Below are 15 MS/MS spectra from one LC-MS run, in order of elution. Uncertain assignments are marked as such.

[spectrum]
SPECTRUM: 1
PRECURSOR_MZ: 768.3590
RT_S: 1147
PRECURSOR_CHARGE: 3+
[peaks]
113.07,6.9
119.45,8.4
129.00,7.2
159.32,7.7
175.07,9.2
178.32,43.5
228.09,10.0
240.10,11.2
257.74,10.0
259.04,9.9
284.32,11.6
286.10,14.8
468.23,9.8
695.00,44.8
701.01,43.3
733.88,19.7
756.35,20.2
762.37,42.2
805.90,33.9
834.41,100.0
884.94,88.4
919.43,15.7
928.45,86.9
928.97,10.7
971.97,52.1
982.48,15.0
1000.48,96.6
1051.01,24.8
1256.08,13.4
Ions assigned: 175.07 a2 | 286.10 b3-H2O | 701.01 y20+++ | 733.88 y12++ | 805.90 y14++ | 834.41 y15++ | 884.94 y16++ | 928.45 y17++ | 971.97 y18++ | 1000.48 y19++ | 1051.01 y20++
Likeliest peptide: DSTGSSTGSGPSHVTHYRDQVK
Confidence: 0.90
Alternative assignments: none found
Modifications: none; Molecular formula: C94H147N31O37; Calculated monoisotopic mass: 2302.0574 Da

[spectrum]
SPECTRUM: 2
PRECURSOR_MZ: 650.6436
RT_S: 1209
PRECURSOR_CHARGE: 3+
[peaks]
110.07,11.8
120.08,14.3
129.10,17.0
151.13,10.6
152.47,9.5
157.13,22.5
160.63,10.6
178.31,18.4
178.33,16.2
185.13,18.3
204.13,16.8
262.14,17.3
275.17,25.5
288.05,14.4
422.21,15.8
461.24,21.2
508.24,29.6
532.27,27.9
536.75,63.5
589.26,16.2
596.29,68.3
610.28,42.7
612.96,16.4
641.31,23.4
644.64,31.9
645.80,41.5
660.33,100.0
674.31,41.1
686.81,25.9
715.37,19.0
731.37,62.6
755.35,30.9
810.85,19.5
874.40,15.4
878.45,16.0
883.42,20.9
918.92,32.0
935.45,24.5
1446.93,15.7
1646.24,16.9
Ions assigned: 110.07 H immonium | 120.08 F immonium | 129.10 y1-H2O | 157.13 a2 | 185.13 b2 | 204.13 y2 | 275.17 y3 | 422.21 b7++ | 461.24 y5 | 508.24 b9++ | 532.27 y6 | 536.75 b10++ | 610.28 b11++ | 644.64 precursor-H2O+++ | 645.80 b12++ | 660.33 y8 | 674.31 b13++ | 686.81 y15++ | 715.37 b6 | 731.37 y9 | 755.35 y16++ | 810.85 y17-NH3++ | 874.40 y18-H2O++ | 878.45 y10 | 883.42 y18++ | 918.92 y19++ | 935.45 y11
Likeliest peptide: LAQQHHQGN(deam)GFAGAAGEAGK
Confidence: 0.85
Alternative assignments: LAQQHHQ(deam)GNGFAGAAGEAGK (prob. 0.05)
Localization is not certain.
Modifications: deamidation on N9; Molecular formula: C82H124N28O28; Calculated monoisotopic mass: 1948.9140 Da

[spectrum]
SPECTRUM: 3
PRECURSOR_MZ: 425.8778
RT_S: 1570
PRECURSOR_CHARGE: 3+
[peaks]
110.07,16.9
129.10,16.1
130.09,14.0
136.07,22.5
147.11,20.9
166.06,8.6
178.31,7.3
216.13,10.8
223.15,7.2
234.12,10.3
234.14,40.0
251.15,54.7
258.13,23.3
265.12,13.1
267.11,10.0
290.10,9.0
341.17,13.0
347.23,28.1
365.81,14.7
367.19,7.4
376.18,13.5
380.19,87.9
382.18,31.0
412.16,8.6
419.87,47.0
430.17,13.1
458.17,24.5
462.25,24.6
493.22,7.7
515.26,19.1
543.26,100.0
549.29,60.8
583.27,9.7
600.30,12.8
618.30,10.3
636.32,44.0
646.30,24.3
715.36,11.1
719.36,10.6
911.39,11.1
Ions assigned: 110.07 H immonium | 129.10 y1-H2O | 130.09 y1-NH3 | 136.07 Y immonium | 147.11 y1 | 216.13 y2-H2O | 223.15 a2 | 234.14 y2 | 251.15 b2 | 267.11 internal HE | 290.10 internal SSD | 347.23 y3 | 367.19 y7++ | 380.19 b3 | 412.16 internal HEY-H2O | 419.87 precursor-H2O+++ | 430.17 internal HEY | 462.25 y4 | 515.26 a4 | 543.26 b4 | 549.29 y5 | 618.30 y6-H2O | 636.32 y6 | 715.36 y7-H2O | 911.39 b8-H2O
Likeliest peptide: LHEYPSSDLSK
Confidence: 0.99
Alternative assignments: none found
Modifications: none; Molecular formula: C56H86N14O20; Calculated monoisotopic mass: 1274.6143 Da

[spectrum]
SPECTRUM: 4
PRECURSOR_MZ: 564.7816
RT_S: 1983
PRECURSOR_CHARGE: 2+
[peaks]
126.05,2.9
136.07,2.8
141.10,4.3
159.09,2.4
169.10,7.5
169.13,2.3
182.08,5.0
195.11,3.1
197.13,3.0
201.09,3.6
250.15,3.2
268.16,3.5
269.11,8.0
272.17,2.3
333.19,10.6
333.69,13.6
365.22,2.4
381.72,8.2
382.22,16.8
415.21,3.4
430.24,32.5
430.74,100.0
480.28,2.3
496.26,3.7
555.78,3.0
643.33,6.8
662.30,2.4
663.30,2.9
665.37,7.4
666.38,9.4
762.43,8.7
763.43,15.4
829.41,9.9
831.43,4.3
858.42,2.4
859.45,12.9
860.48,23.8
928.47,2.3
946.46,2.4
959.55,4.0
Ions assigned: 159.09 W immonium | 201.09 b2 | 272.17 y2 | 415.21 y6++ | 496.26 y4 | 555.78 precursor-H2O++ | 643.33 y5 | 829.41 y6
Likeliest peptide: EAVWFSHPR
Confidence: 0.85
Alternative assignments: none found
Modifications: none; Molecular formula: C53H73N15O13; Calculated monoisotopic mass: 1127.5512 Da

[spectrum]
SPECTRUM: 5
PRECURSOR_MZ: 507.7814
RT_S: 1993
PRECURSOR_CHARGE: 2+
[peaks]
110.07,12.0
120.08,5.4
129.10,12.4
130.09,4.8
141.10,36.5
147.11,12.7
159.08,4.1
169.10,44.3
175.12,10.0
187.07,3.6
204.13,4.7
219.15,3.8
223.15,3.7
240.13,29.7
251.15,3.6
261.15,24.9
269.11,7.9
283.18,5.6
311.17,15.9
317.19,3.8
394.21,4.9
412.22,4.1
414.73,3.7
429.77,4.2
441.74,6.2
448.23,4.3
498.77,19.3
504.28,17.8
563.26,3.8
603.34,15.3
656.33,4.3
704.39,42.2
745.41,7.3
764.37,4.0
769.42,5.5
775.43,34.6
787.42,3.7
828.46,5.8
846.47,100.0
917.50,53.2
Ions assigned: 141.10 a2 | 169.10 b2 | 175.12 y1 | 240.13 b3 | 283.18 a4 | 311.17 b4 | 394.21 b5-H2O | 412.22 b5 | 414.73 y8-H2O++ | 504.28 y4 | 603.34 y5 | 704.39 y6 | 775.43 y7 | 828.46 y8-H2O | 846.47 y8 | 917.50 y9
Likeliest peptide: PAAATVSLER
Confidence: 0.99
Alternative assignments: none found
Modifications: none; Molecular formula: C43H75N13O15; Calculated monoisotopic mass: 1013.5506 Da

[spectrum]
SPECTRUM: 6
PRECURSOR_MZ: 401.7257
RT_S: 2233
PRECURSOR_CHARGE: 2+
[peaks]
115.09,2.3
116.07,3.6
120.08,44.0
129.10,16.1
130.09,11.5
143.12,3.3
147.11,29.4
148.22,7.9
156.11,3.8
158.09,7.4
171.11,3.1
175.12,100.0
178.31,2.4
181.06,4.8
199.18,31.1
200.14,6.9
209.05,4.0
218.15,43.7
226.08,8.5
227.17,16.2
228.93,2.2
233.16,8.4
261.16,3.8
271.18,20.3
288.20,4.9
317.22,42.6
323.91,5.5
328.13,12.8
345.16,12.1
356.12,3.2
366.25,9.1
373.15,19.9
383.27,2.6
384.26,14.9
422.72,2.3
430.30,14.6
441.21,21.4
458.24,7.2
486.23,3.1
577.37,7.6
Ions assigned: 120.08 F immonium | 129.10 y1-H2O | 130.09 y1-NH3 | 143.12 internal VA-CO | 147.11 y1 | 171.11 internal VA | 200.14 y2-H2O | 209.05 b2-NH3 | 218.15 y2 | 226.08 b2 | 233.16 internal FI-CO | 261.16 internal FI | 317.22 y3 | 345.16 a3 | 356.12 b3-NH3 | 373.15 b3 | 430.30 y4 | 458.24 a4 | 486.23 b4 | 577.37 y5
Likeliest peptide: (pyro)-ENFIVAK
Confidence: 0.75
Alternative assignments: none found

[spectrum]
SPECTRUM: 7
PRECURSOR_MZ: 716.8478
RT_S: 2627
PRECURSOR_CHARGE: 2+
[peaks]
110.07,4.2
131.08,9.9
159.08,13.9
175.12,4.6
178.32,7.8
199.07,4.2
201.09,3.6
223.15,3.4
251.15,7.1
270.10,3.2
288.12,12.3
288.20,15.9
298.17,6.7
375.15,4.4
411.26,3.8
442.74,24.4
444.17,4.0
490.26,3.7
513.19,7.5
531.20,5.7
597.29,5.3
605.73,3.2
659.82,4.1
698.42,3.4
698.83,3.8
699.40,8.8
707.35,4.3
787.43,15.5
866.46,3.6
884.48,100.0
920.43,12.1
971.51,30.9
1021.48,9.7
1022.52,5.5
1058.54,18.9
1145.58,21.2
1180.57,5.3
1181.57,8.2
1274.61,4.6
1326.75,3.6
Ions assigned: 131.08 a2 | 159.08 b2 | 175.12 y1 | 201.09 internal AE | 270.10 b3-H2O | 288.12 b3 | 288.20 y2 | 298.17 internal PSL | 375.15 b4 | 442.74 y8++ | 444.17 b5-H2O | 490.26 y4 | 531.20 b6-H2O | 597.29 internal PPSLSD | 787.43 y7 | 884.48 y8 | 971.51 y9 | 1058.54 y10 | 1145.58 y11 | 1274.61 y12
Likeliest peptide: SAESSSPPSLSDIR
Confidence: 0.99
Alternative assignments: none found
Modifications: none; Molecular formula: C58H97N17O25; Calculated monoisotopic mass: 1431.6842 Da

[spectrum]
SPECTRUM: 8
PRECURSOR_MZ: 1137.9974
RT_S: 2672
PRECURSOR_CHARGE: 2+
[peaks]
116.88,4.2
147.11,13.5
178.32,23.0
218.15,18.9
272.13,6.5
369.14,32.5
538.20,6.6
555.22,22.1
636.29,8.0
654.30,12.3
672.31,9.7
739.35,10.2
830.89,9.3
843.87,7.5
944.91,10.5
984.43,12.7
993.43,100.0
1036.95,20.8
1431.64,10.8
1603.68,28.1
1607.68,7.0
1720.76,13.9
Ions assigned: 147.11 y1 | 218.15 y2 | 272.13 b3-H2O | 369.14 y3 | 538.20 y4-NH3 | 555.22 y4 | 654.30 b7-H2O | 672.31 b7 | 739.35 y6 | 843.87 y16-H2O++ | 944.91 y18++ | 984.43 y19-H2O++ | 993.43 y19++ | 1036.95 y20++ | 1603.68 y15 | 1607.68 b17 | 1720.76 b18
Likeliest peptide: TTSPPSTPGGEQGHSDAIWC(triox)AK
Confidence: 0.40
Alternative assignments: none found

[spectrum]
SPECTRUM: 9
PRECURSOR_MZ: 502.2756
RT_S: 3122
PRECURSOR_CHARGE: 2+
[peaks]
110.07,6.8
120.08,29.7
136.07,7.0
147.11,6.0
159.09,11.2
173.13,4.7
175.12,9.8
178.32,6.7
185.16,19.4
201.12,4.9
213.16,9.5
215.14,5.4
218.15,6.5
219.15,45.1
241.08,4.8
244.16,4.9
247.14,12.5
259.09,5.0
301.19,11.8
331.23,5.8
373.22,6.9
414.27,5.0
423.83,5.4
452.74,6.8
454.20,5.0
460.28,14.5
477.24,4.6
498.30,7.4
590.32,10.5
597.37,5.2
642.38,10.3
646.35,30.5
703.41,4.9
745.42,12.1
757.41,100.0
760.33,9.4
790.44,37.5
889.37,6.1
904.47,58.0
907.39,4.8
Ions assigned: 120.08 F immonium | 147.11 y1 | 185.16 internal VL-CO | 213.16 internal VL | 219.15 a2 | 244.16 y2 | 247.14 b2 | 301.19 y3 | 414.27 y4 | 452.74 y8++ | 642.38 y6 | 757.41 y7 | 904.47 y8
Likeliest peptide: VFN(deam)EVLGPK
Confidence: 0.99
Alternative assignments: none found
Modifications: deamidation on N3; Molecular formula: C47H74N10O14; Calculated monoisotopic mass: 1002.5386 Da

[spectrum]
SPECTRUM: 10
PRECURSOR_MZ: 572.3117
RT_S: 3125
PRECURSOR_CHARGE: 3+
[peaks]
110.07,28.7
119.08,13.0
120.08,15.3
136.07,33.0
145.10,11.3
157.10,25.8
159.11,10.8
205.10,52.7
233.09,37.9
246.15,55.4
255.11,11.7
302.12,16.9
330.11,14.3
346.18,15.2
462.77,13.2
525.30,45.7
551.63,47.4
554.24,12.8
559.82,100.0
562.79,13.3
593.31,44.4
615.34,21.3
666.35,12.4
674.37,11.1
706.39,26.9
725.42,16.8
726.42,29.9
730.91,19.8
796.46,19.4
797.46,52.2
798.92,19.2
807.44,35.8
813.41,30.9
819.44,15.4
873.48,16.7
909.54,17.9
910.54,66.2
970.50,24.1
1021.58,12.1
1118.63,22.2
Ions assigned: 110.07 H immonium | 246.15 y2 | 255.11 b2 | 462.77 y8++ | 559.82 y10++ | 615.34 y11-NH3++ | 674.37 y12++ | 730.91 y13++ | 798.92 y14-NH3++ | 807.44 y14++ | 1021.58 y9 | 1118.63 y10
Likeliest peptide: TH(ox)LTQPPHSIILDAR
Confidence: 0.90
Alternative assignments: none found
Modifications: oxidation on H2; Molecular formula: C75H123N23O23; Calculated monoisotopic mass: 1713.9162 Da

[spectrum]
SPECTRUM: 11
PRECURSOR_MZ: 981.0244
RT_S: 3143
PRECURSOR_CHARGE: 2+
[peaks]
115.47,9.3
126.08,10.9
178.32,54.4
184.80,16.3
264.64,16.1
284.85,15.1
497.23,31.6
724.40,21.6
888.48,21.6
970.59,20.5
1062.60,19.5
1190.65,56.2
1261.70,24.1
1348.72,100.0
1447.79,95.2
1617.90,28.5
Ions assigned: 497.23 b6-NH3 | 724.40 y14++ | 888.48 y18++ | 1190.65 y11 | 1261.70 y12 | 1348.72 y13 | 1447.79 y14 | 1617.90 y16
Likeliest peptide: ANSAGIVSAGYTQ(deam)ALRPGVK
Confidence: 0.70
Alternative assignments: none found

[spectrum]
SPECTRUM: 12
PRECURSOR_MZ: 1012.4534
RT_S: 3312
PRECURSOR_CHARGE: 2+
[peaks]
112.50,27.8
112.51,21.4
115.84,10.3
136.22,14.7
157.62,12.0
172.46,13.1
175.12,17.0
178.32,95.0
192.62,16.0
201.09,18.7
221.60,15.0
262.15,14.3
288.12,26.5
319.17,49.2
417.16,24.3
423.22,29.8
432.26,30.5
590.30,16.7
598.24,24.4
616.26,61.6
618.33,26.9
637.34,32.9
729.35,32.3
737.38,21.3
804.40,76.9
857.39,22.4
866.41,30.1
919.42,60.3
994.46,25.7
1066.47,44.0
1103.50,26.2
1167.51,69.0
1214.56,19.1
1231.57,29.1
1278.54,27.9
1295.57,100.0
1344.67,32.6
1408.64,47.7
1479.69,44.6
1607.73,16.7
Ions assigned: 175.12 y1 | 201.09 internal AE | 262.15 y2 | 288.12 b3 | 319.17 y3 | 417.16 b4 | 432.26 y4 | 598.24 b6-H2O | 616.26 b6 | 618.33 y5 | 729.35 b7 | 804.40 y7 | 857.39 b8 | 919.42 y8 | 1066.47 y9 | 1103.50 y10-CH4SO | 1167.51 y10 | 1231.57 y11-CH4SO | 1278.54 y11-NH3 | 1295.57 y11 | 1408.64 y12 | 1479.69 y13 | 1607.73 y14
Likeliest peptide: TDAEQAIQTM(ox)N(deam)GEWLGSR
Confidence: 0.99
Alternative assignments: none found
Modifications: oxidation on M10 and deamidation on N11; Molecular formula: C83H130N24O33S; Calculated monoisotopic mass: 2022.8953 Da

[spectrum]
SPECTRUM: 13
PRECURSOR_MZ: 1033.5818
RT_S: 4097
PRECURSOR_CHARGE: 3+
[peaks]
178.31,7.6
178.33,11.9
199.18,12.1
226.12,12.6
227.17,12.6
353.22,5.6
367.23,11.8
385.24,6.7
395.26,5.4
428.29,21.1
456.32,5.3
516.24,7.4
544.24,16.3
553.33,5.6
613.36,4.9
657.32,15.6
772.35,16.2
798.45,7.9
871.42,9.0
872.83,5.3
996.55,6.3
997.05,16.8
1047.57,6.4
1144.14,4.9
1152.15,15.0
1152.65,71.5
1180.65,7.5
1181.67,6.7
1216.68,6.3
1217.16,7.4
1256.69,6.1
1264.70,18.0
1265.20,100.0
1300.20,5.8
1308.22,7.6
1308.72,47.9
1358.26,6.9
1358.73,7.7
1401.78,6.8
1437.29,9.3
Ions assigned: 199.18 a2 | 227.17 b2 | 367.23 b4-H2O | 385.24 b4 | 428.29 y4 | 553.33 b6-H2O | 613.36 y6 | 798.45 y8 | 996.55 y19++ | 1152.15 y22++ | 1180.65 y12 | 1264.70 y24++ | 1308.22 y25++ | 1308.72 y13
Likeliest peptide: LLASVSPQPITPYRPVAQPTAIANGQPALK
Confidence: 0.90
Alternative assignments: none found
Modifications: none; Molecular formula: C141H232N38O40; Calculated monoisotopic mass: 3097.7288 Da

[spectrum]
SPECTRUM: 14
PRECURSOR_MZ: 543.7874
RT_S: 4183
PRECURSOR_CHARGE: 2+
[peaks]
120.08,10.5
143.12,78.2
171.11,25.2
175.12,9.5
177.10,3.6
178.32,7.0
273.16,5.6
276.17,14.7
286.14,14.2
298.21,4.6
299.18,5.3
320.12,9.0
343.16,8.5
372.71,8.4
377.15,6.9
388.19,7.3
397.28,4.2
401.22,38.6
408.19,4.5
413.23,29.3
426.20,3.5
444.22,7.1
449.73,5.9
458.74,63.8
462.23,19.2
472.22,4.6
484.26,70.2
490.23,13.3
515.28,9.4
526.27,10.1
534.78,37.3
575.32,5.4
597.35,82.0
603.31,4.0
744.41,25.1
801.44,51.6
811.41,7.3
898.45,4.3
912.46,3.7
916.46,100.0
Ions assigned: 120.08 F immonium | 143.12 a2 | 171.11 b2 | 175.12 y1 | 276.17 y2 | 286.14 b3 | 299.18 y5++ | 320.12 internal DGF | 343.16 b4 | 372.71 y6++ | 401.22 y7++ | 413.23 y3 | 449.73 y8-H2O++ | 458.74 y8++ | 462.23 a5 | 472.22 b5-H2O | 484.26 y4 | 490.23 b5 | 515.28 y9++ | 534.78 precursor-H2O++ | 575.32 a6 | 597.35 y5 | 603.31 b6 | 744.41 y6 | 801.44 y7 | 811.41 b8 | 898.45 y8-H2O | 912.46 b9 | 916.46 y8
Likeliest peptide: GLDGFLAHTR
Confidence: 0.99
Alternative assignments: none found
Modifications: none; Molecular formula: C48H75N15O14; Calculated monoisotopic mass: 1085.5618 Da

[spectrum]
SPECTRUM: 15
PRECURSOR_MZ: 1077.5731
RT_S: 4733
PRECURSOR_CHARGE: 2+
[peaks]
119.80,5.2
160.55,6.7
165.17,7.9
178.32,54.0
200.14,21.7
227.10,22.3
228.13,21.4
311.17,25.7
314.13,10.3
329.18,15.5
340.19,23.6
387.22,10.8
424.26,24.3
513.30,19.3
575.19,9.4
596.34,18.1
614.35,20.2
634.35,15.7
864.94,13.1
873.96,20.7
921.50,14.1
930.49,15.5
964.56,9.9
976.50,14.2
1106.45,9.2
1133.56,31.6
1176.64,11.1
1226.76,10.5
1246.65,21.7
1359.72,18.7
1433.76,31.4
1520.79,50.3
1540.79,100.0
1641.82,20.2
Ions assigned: 200.14 a2 | 227.10 internal PE | 228.13 b2 | 311.17 b3-H2O | 314.13 internal SPE | 329.18 b3 | 340.19 internal PEI | 424.26 b4-H2O | 513.30 b5 | 596.34 b6-H2O | 614.35 b6 | 634.35 y5 | 864.94 b17-H2O++ | 873.96 b17++ | 921.50 y8 | 930.49 b18++ | 964.56 b9 | 1176.64 b11 | 1433.76 b14 | 1520.79 b15 | 1540.79 y14 | 1641.82 y15
Likeliest peptide: NITLATPPRPDGSISPEIIY
Confidence: 0.99
Alternative assignments: none found
Modifications: none; Molecular formula: C97H156N24O31; Calculated monoisotopic mass: 2153.1368 Da

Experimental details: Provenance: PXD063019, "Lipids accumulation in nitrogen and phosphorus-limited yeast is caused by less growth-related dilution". Organisms in this study: Yarrowia lipolytica and Rhodotorula toruloides. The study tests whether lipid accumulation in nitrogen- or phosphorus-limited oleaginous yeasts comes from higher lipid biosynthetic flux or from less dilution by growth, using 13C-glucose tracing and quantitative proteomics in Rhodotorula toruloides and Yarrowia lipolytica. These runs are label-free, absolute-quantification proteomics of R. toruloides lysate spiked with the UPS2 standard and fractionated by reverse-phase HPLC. Recorded for this sample: strain: IFO0880; material: cells; method: label-free data-dependent acquisition, Orbitrap Fusion Lumos. Digestion of the proteins employed trypsin. These are HCD spectra.